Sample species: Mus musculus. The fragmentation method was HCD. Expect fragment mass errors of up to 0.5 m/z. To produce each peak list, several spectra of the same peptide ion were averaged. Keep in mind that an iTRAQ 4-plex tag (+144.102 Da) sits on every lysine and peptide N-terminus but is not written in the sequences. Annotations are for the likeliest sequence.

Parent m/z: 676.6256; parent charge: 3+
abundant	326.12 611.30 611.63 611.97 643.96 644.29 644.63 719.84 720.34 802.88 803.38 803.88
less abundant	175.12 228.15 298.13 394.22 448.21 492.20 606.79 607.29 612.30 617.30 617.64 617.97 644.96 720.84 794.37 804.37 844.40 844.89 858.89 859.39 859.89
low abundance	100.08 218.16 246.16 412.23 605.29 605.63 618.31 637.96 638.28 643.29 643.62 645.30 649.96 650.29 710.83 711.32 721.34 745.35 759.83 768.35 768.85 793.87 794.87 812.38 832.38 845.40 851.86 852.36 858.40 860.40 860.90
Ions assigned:
ion	m/z
y3 +PIP	326.12
b1 +T	246.16
b11 2+	768.35
b11-H3PO4 2+	719.84
b12-H3PO4 2+	802.88
a1	218.16
precursor-H3PO4 3+	644.29
Putative peptide: TS[+79.9663]NHS[+79.9663]PPTPRRS[+79.9663]PIP
Confidence: low
Other candidates: TSNHS[+79.9663]PPT[+79.9663]PRRS[+79.9663]PIP [very low]